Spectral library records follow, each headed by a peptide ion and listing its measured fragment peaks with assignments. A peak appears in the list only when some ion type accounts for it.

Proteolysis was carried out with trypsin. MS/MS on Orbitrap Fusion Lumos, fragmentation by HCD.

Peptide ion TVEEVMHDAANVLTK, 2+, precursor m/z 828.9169
129.103,55 y1-H2O;
130.087,26 y1-NH3;
147.113,57 y1;
173.129,100 a2;
201.124,50 b2;
248.162,58 y2;
257.126,23 AAN internal;
330.168,18 b3;
358.163,13 VEE internal;
361.246,29 y3;
459.211,41 b4;
558.280,16 b5;
599.267,13 b11++;
716.433,14 y7;
728.863,19 y13++;
729.364,20 y13++ 13C;
831.461,30 y8;
968.520,47 y9;
1099.561,39 y10;
1197.526,21 b11;
1296.593,21 b12
P(correct): 99%

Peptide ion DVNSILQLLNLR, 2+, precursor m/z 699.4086
175.120,23 y1;
184.072,11 NS-H2O internal;
187.108,47 a2;
201.124,20 SI internal;
202.083,12 NS internal;
215.103,19 b2;
242.151,7 LQ internal;
288.204,8 y2;
297.157,7 NSI-H2O internal;
315.168,9 NSI internal;
329.147,14 b3;
398.169,37 b4-H2O;
402.247,29 y3;
416.179,20 b4;
511.253,12 b5-H2O;
515.332,28 y4;
628.416,27 y5;
756.474,44 y6;
869.558,100 y7;
982.643,17 y8;
1069.673,16 y9;
1183.719,8 y10
P(correct): 99%

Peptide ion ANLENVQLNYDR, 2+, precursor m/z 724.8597
101.071,10 immonium Q;
102.055,12 immonium E;
136.076,46 immonium Y;
158.093,10 a2;
169.061,26 b2-NH3;
175.120,49 y1;
186.088,100 b2;
186.124,15 NV-CO internal;
200.140,13 NL-CO internal;
214.119,10 NV internal;
215.140,91 LE-CO internal;
226.083,15 EN-H2O internal;
228.135,15 NL internal;
243.135,19 LE internal;
244.094,33 EN internal;
290.147,12 y2;
299.173,19 b3;
357.178,23 NLE internal;
453.211,12 y3;
525.232,14 b5-NH3;
567.254,40 y4;
624.305,10 b6-NH3;
680.339,49 y5;
791.373,14 y6-NH3;
808.397,92 y6;
907.465,36 y7;
1021.508,65 y8;
1150.551,33 y9
P(correct): 99%

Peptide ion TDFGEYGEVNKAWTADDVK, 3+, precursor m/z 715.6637
120.081,100 immonium F;
129.103,41 y1-H2O;
130.087,14 y1-NH3;
136.076,30 immonium Y;
145.098,17 TA-CO internal;
147.113,32 y1;
159.092,15 immonium W;
173.093,12 TA internal;
187.072,12 GE internal;
189.088,50 a2;
200.140,8 KA internal;
201.124,12 EV-CO internal;
205.098,13 FG internal;
217.083,88 b2;
229.119,7 EV internal;
246.182,51 y2;
334.141,19 FGE internal;
350.136,12 GEY internal;
361.210,12 y3;
364.152,11 b3;
421.174,8 b4;
476.238,8 y4;
547.275,11 y5;
550.217,12 b5;
623.827,8 y11++;
648.322,27 y6;
798.392,67 y14++;
834.402,29 y7;
862.913,22 y15++;
891.423,90 y16++;
905.439,27 y8;
964.957,80 y17++;
1022.473,12 y18++;
1022.972,21 y18++ 13C;
1033.530,7 y9;
1147.577,12 y10
P(correct): 99%